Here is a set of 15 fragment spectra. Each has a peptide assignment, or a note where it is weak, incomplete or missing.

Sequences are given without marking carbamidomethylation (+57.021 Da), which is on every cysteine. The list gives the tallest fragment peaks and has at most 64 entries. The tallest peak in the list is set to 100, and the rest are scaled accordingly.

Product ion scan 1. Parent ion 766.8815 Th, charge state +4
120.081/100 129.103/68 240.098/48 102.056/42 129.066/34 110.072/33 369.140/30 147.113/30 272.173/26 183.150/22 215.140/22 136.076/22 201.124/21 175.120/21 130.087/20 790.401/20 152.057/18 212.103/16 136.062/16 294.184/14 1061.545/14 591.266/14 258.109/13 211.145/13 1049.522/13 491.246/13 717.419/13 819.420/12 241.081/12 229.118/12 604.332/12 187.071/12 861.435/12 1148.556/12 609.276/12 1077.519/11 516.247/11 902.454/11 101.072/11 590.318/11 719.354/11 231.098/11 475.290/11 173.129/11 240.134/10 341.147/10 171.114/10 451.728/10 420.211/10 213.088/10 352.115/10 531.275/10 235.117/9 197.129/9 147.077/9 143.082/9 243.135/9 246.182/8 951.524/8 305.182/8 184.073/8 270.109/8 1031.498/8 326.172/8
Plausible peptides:
* EQEITSLSHKNSVLES(ph)EVEKLETQVK (0.15)
* EQEITS(ph)LSHKNSVLESEVEKLETQVK (0.15)
* EQEIT(ph)SLSHKNSVLESEVEKLETQVK (0.10)
* EQEITSLSHKNS(ph)VLESEVEKLETQVK (0.10)
Labelled peaks, assuming the first:
147.113,y1
246.182,y2
475.290,y4
604.332,y5
717.419,y6
258.109,b2
129.103,y1-18
130.087,y1-17
240.098,b2-18
241.081,b2-17
369.140,b3-18
102.056,a1
101.072,imm. Q
110.072,imm. H

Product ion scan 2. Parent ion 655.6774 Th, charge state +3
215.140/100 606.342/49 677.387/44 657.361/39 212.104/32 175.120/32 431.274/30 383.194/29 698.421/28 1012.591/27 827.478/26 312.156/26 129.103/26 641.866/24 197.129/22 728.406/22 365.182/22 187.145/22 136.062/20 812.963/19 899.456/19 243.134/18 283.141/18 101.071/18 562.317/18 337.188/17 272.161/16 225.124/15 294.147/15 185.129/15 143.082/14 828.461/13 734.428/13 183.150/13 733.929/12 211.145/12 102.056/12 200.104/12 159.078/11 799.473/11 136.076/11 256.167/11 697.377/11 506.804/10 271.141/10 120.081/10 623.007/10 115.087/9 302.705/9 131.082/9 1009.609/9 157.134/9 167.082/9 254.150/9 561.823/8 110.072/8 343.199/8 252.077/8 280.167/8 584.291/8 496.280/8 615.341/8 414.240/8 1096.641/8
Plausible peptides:
* ELSALAAAQGKVS(ph)LDKQR (0.99)
Labelled peaks:
175.120,y1
431.274,y3
243.134,b2
414.240,y3-17
728.406,y6-98
827.478,y7-98
1012.591,y9-98
506.804,y9-98^2+
606.342,y11-98^2+
641.866,y12-98^2+
677.387,y13-98^2+
733.929,y14-98^2+
812.963,y16-98^2+
225.124,b2-18
312.156,b3-18
383.194,b4-18
496.280,b5-18
102.056,a1
215.140,a2
623.007,precursor-98^3+
115.087,int. AA-28
131.082,int. SA-28
143.082,int. AA
157.134,int. AL-28
159.078,int. SA
185.129,int. AL
200.104,int. AQ
254.150,int. LSA-18
256.167,int. ALA
271.141,int. AAQ
272.161,int. LSA
343.199,int. SALA
101.071,imm. Q
734.428,y14-98^2+ 13C

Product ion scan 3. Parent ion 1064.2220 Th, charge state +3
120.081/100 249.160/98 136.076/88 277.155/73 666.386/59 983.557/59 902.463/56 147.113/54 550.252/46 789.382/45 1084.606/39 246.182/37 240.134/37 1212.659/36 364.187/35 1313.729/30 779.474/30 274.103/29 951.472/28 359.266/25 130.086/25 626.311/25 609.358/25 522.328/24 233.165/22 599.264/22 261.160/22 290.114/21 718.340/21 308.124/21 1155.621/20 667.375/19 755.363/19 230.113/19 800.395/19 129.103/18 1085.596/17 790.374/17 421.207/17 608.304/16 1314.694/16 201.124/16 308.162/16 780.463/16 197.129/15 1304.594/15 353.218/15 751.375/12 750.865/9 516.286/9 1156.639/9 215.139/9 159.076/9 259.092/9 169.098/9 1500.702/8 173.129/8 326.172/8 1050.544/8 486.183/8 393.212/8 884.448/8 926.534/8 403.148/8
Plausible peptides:
* YLSADPAALGSEELTVFLTGATGFLGSYLVK (0.99)
Labelled peaks:
147.113,y1
246.182,y2
359.266,y3
522.328,y4
609.358,y5
666.386,y6
779.474,y7
926.534,y8
983.557,y9
1084.606,y10
1212.659,y12
1313.729,y13
277.155,b2
364.187,b3
550.252,b5
718.340,b7
789.382,b8
902.463,b9
1304.594,b13
129.103,y1-18
130.086,y1-17
884.448,b9-18
249.160,a2
159.076,int. SA
169.098,int. PA
173.129,int. LS-28
197.129,int. LT-18
201.124,int. LS
215.139,int. LT
230.113,int. TGA
233.165,int. FL-28
240.134,int. PAA
259.092,int. EE
261.160,int. FL
274.103,int. SAD
290.114,int. GSY-18
308.124,int. GSY
353.218,int. PAAL
403.148,int. GSEE
421.207,int. LGSY
120.081,imm. F
136.076,imm. Y

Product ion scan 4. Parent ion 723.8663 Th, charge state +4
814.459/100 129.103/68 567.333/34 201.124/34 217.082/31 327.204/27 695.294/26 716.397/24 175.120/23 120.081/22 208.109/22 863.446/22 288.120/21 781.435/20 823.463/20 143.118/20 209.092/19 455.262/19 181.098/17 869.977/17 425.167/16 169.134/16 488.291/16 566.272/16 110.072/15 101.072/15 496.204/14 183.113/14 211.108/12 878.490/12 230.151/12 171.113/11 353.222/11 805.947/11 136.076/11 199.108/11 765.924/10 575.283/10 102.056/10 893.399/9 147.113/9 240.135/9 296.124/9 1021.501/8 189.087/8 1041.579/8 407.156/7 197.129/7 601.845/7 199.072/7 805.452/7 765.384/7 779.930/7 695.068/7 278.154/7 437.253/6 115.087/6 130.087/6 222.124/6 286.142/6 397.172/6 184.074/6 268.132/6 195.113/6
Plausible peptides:
* QPSEAAEPTKQPVTQS(ph)PVRPALSHTR (0.90)
Labelled peaks:
175.120,y1
781.435,y7
567.333,y10^2+
765.384,y13^2+
863.446,y15^2+
601.845,y11-98^2+
716.397,y13-98^2+
765.924,y14-98^2+
814.459,y15-98^2+
878.490,y16-98^2+
1041.579,y19-98^2+
208.109,b2-18
209.092,b2-17
296.124,b3-17
425.167,b4-17
496.204,b5-17
893.399,b9-18
1021.501,b10-18
575.283,b11-18^2+
101.072,a1
169.134,int. PV-28
171.113,int. PT-28
181.098,int. PT-18
183.113,int. VT-18
189.087,int. SE-28
197.129,int. PV
199.072,int. SE-18
199.108,int. PT
201.124,int. VT
217.082,int. SE
230.151,int. TK
288.120,int. SEA
327.204,int. PTK
455.262,int. PTKQ
102.056,imm. E
110.072,imm. H

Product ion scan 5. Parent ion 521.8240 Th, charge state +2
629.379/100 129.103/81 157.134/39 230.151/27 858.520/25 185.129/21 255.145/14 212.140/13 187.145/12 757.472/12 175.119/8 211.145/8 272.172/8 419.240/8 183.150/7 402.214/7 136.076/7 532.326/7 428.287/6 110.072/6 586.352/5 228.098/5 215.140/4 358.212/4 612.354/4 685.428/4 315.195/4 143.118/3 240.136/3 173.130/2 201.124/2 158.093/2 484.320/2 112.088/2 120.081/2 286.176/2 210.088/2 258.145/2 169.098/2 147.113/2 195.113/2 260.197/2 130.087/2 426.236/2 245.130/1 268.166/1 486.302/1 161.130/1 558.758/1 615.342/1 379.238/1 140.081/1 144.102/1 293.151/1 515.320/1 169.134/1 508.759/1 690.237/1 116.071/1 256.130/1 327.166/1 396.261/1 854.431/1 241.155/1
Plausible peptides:
* AITKPIFPR (0.99)
Labelled peaks:
175.119,y1
272.172,y2
419.240,y3
532.326,y4
629.379,y5
315.195,y5^2+
757.472,y6
379.238,y6^2+
858.520,y7
486.302,y8^2+
185.129,b2
286.176,b3
158.093,y1-17
255.145,y2-17
402.214,y3-17
612.354,y5-17
268.166,b3-18
396.261,b4-18
157.134,a2
183.150,int. PI-28
187.145,int. IT-28
211.145,int. PI
212.140,int. TK-18
215.140,int. IT
230.151,int. TK
245.130,int. FP
358.212,int. PIF
112.088,imm. R-17
120.081,imm. F

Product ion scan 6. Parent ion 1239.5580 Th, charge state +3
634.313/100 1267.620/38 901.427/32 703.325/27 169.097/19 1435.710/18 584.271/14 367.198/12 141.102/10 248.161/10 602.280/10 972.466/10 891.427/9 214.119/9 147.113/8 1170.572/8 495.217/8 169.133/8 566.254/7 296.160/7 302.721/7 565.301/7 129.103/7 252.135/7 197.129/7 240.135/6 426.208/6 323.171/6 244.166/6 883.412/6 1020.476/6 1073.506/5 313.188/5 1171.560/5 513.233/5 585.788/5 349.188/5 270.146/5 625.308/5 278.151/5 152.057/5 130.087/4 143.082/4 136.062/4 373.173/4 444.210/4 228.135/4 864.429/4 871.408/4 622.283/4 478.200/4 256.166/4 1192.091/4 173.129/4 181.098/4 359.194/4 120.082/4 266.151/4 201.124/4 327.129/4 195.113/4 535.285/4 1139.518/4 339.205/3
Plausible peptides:
* SLGDASAPATS(ph)PTPDSGS(ph)PVIAAAPAPPTAPTPNDETK (0.45)
* SLGDASAPATSPT(ph)PDSGS(ph)PVIAAAPAPPTAPTPNDETK (0.15)
* SLGDASAPATS(ph)PT(ph)PDSGSPVIAAAPAPPTAPTPNDETK (0.10)
* SLGDASAPATS(ph)PTPDS(ph)GSPVIAAAPAPPTAPTPNDETK (0.10)
Labelled peaks, assuming the first:
147.113,y1
248.161,y2
703.325,y6
901.427,y8
972.466,y9
1073.506,y10
1170.572,y11
585.788,y11^2+
1267.620,y12
634.313,y12^2+
1435.710,y14
201.124,b2
373.173,b4
444.210,b5
602.280,b7
129.103,y1-18
130.087,y1-17
359.194,y3-18
883.412,y8-18
625.308,y12-18^2+
1192.091,y25-98^2+
240.135,b3-18
513.233,b6-18
584.271,b7-18
173.129,a2
141.102,int. AP-28
143.082,int. AA
169.097,int. AP
169.133,int. PV-28
195.113,int. PP
197.129,int. PV
214.119,int. AAA
252.135,int. PAT-18
256.166,int. IAA
266.151,int. PAP
270.146,int. PAT
278.151,int. PTP-18
296.160,int. PTP
327.129,int. PND
367.198,int. APPT
535.285,int. PAPPTA
565.301,int. PPTAPT

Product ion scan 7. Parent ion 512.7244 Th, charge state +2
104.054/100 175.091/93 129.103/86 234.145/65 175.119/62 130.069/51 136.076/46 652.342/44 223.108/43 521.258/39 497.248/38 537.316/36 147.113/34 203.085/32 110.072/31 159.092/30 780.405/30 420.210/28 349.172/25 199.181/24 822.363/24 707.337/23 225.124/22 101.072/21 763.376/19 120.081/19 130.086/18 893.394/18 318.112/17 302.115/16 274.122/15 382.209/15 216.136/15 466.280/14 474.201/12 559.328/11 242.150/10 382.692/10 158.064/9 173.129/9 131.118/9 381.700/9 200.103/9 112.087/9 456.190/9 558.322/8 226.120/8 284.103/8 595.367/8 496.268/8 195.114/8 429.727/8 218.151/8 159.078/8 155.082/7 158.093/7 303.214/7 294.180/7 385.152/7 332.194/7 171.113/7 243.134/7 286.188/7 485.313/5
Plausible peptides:
* MADWTADSK (0.99)
Labelled peaks:
147.113,y1
234.145,y2
349.172,y3
420.210,y4
521.258,y5
707.337,y6
822.363,y7
893.394,y8
203.085,b2
318.112,b3
129.103,y1-18
130.086,y1-17
216.136,y2-18
175.091,a2
474.201,int. ADWT
104.054,imm. M
159.092,imm. W

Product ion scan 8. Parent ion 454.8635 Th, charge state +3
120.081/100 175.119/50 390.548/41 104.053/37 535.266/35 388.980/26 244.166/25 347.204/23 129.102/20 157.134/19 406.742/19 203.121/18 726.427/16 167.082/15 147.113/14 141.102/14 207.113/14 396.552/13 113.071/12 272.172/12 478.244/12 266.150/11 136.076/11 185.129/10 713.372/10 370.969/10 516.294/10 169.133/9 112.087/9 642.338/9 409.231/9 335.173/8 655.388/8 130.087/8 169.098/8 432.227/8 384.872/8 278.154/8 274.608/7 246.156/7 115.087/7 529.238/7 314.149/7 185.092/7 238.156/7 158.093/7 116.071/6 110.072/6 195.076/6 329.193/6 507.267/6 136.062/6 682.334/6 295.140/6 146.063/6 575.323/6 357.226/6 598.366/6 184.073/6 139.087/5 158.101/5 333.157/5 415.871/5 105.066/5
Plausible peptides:
* ETS(ph)PVSFGMTAR (0.75)
* ET(ph)SPVSFGMTAR (0.15)
* ETSPVS(ph)FGMTAR (0.10)
Labelled peaks, assuming the first:
175.119,y1
246.156,y2
347.204,y3
478.244,y4
535.266,y5
682.334,y6
158.093,y1-17
329.193,y3-18
333.157,y6-17^2+
104.053,imm. M
112.087,imm. R-17
120.081,imm. F

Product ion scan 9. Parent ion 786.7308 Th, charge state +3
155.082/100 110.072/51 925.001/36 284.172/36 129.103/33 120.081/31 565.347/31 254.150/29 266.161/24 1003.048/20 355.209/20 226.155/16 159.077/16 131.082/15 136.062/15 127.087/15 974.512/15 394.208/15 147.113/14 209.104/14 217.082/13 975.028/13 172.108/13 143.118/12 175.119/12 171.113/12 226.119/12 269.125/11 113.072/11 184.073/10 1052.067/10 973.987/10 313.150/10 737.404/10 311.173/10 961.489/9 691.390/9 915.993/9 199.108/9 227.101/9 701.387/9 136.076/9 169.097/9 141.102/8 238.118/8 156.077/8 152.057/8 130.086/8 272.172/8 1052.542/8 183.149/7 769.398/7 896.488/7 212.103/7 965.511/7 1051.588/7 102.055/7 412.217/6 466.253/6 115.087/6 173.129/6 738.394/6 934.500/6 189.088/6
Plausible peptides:
* GTPGVGTTIRPTSGSSLGS(ph)PLAHK (0.70)
* GTPGVGTTIRPTSGS(ph)SLGSPLAHK (0.05)
* GTPGVGTTIRPTSGSS(ph)LGSPLAHK (0.05)
Labelled peaks, assuming the first:
147.113,y1
284.172,y2
355.209,y3
565.347,y5
973.987,y19^2+
159.077,b2
313.150,b4
412.217,b5
129.103,y1-18
130.086,y1-17
266.161,y2-18
691.390,y7-98
896.488,y18-98^2+
925.001,y19-98^2+
1003.048,y21-98^2+
238.118,b3-18
394.208,b5-18
131.082,a2
254.150,int. PGV
311.173,int. PGVG
110.072,imm. H

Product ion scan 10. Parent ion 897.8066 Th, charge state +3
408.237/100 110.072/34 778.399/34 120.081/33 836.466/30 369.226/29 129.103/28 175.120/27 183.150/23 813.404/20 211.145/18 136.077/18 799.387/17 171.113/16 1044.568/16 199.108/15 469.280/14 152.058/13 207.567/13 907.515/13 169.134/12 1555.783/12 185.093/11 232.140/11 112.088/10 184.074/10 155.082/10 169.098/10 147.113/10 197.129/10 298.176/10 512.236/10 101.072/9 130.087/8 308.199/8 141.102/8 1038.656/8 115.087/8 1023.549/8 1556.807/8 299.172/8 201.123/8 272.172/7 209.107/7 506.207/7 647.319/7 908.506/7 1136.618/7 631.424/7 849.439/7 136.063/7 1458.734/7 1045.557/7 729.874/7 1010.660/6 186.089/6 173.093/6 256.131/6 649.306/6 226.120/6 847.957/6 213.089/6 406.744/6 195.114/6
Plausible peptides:
* RAPT(ph)PPIPLLPPTTDHAPIQEPPR (0.99)
Labelled peaks:
175.120,y1
272.172,y2
369.226,y3
836.466,y7
907.515,y8
1044.568,y9
1458.734,y13
729.874,y13^2+
1555.783,y14
778.399,y14^2+
506.207,b4
813.404,b7
1023.549,b9
1136.618,b10
408.237,b4-98
406.744,b8-98^2+
1038.656,b10-98
141.102,int. AP-28
169.098,int. AP
171.113,int. PT-28
183.150,int. PI-28
195.114,int. PP
199.108,int. PT
211.145,int. PI
308.199,int. PPI
512.236,int. PPTTD
631.424,int. PPIPLL
101.072,imm. Q
110.072,imm. H
112.088,imm. R-17

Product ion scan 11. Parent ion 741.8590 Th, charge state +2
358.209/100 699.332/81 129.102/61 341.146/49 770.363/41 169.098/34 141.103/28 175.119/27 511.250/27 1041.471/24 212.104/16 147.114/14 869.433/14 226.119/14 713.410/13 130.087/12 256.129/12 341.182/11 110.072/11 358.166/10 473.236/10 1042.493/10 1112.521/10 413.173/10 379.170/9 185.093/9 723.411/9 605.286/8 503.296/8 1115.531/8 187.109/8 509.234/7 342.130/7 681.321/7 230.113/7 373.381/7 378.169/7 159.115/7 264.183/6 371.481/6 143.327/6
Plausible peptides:
* VSSPAGDVAPEDPNK (0.99)
Labelled peaks:
147.114,y1
358.209,y3
473.236,y4
699.332,y6
770.363,y7
869.433,y8
1041.471,y10
1112.521,y11
605.286,y12^2+
187.109,b2
129.102,y1-18
130.087,y1-17
341.182,y3-17
681.321,y6-18
169.098,b2-18
256.129,b3-18
159.115,a2
185.093,int. SP
212.104,int. PN
226.119,int. PAG
341.146,int. PAGD
342.130,int. PED
511.250,int. PAGDVA

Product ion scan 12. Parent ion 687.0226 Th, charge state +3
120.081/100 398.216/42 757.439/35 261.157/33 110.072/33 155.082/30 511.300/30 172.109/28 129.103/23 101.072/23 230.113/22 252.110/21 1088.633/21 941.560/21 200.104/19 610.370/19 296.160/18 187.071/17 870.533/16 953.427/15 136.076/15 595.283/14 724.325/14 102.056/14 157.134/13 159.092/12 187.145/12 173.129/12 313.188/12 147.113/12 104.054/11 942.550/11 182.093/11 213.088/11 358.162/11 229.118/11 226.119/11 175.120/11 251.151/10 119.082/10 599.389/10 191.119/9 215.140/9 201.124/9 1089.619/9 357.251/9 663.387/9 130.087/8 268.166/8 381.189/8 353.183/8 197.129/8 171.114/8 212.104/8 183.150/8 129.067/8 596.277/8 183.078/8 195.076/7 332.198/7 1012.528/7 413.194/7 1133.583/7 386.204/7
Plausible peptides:
* QALGGGEETQFAIFVLHNK (0.99)
Labelled peaks:
147.113,y1
261.157,y2
398.216,y3
511.300,y4
610.370,y5
757.439,y6
941.560,y8
1088.633,y9
200.104,b2
313.188,b3
129.103,y1-18
130.087,y1-17
381.189,y3-17
182.093,b2-18
183.078,b2-17
296.160,b3-17
353.183,b4-17
595.283,b7-18
724.325,b8-18
101.072,a1
172.109,a2
171.114,int. LG
187.071,int. GE
212.104,int. TQ-18
230.113,int. TQ
251.151,int. LH
252.110,int. HN
332.198,int. FAI
102.056,imm. E
110.072,imm. H
120.081,imm. F

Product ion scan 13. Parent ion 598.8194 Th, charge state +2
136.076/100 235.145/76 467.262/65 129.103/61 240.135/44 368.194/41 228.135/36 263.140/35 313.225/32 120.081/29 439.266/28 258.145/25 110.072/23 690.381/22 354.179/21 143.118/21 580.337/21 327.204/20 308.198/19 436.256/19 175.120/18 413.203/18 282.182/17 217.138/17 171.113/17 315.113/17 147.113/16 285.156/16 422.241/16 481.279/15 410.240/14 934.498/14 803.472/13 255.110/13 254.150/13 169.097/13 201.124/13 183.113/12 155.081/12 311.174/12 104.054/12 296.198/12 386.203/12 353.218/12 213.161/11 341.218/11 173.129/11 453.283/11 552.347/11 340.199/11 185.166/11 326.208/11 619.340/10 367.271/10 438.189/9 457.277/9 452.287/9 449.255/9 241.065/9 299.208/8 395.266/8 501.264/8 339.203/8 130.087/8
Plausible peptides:
* YVMLAANSTVK (0.99)
Labelled peaks:
147.113,y1
619.340,y6
690.381,y7
803.472,y8
934.498,y9
263.140,b2
129.103,y1-18
130.087,y1-17
235.145,a2
104.054,imm. M
136.076,imm. Y

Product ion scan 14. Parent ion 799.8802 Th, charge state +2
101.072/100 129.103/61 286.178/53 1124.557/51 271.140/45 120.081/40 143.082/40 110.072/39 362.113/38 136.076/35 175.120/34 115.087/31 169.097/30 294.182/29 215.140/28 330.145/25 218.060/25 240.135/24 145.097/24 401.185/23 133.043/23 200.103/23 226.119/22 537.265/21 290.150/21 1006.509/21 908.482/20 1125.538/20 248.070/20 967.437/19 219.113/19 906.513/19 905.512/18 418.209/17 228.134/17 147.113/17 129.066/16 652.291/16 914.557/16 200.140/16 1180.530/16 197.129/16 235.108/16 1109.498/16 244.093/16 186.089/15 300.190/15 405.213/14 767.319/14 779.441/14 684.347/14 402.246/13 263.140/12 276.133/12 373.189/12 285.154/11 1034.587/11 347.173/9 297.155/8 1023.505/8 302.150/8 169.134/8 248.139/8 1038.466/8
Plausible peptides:
* CSNITDESVYALAR (0.95)
Labelled peaks:
175.120,y1
779.441,y7
908.482,y8
1023.505,y9
1124.557,y10
248.070,b2
362.113,b3
133.043,a1
136.076,imm. Y
Probably co-isolated: AAQFAAASLDDNEFK [z=2] - b2 143.082, y1 147.113, b3 271.140, y2 294.182, b4 418.209, y4 537.265, y5 652.291, y6 767.319, y8 967.437

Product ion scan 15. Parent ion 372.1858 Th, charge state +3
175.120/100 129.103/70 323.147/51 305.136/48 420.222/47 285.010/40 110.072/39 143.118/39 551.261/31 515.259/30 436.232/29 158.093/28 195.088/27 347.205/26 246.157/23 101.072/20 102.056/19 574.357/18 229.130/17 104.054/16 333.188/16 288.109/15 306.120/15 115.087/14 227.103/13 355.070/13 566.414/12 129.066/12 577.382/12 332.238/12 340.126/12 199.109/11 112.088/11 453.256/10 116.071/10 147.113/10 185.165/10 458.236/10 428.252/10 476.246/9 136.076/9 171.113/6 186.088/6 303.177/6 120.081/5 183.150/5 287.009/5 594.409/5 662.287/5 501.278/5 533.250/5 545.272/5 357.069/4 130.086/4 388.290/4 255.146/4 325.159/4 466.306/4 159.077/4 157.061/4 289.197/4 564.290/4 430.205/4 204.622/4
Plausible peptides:
* HGQLQMSSAR (0.99)
Labelled peaks:
175.120,y1
246.157,y2
333.188,y3
420.222,y4
551.261,y5
195.088,b2
323.147,b3
436.232,b4
564.290,b5
158.093,y1-17
229.130,y2-17
533.250,y5-18
662.287,y6-17
305.136,b3-18
306.120,b3-17
159.077,int. SA
186.088,int. GQ
101.072,imm. Q
104.054,imm. M
110.072,imm. H
112.088,imm. R-17

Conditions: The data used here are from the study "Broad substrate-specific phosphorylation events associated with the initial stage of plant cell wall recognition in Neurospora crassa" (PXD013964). The sample originates from Neurospora crassa. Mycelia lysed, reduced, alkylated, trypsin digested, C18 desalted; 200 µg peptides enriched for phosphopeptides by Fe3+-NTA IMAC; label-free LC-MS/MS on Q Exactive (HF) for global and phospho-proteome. For digestion, trypsin was used.